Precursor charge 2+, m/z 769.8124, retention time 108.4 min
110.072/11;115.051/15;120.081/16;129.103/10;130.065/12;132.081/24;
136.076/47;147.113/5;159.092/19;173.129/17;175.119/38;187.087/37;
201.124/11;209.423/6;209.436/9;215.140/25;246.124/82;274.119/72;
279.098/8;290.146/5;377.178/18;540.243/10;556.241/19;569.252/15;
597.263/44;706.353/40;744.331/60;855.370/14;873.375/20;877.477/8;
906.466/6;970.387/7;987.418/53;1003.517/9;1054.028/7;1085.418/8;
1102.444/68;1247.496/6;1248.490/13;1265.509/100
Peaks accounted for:
175.119 y(1)
290.146 y(2)
377.178 y(3)
540.243 y(4)
597.263 y(5)
744.331 y(6)
873.375 y(7)
987.418 y(8)
1102.444 y(9)
1265.509 y(10)
274.119 b(2)
855.370 y(7)-H2O
970.387 y(8)-NH3
1085.418 y(9)-NH3
1247.496 y(10)-H2O
1248.490 y(10)-NH3
246.124 a(2)
279.098 YD internal
120.081 imm. F
136.076 imm. Y
159.092 imm. W
Suggested sequence: SWYDNEFGYSN(deam)R
Probability: 99%
Mods: deamidation on N11
Calculated monoisotopic mass: 1537.6110 Da
Precursor error: -0.5 ppm
Intensity explained: 71%
Backbone bonds with an ion: 10 of 11
Protein match: Glyceraldehyde-3-phosphate dehydrogenase (GAPDH, P04406)
Residues the ladder does not order: S1-W2

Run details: The sample analysed here came from Homo sapiens. Recorded for this sample: material: stimulated saliva; extract: LysC and trypsin digest; method: nano-LC C18 reversed phase, Q Exactive HF, top12 DDA HCD. For these spectra the fragmentation method was HCD.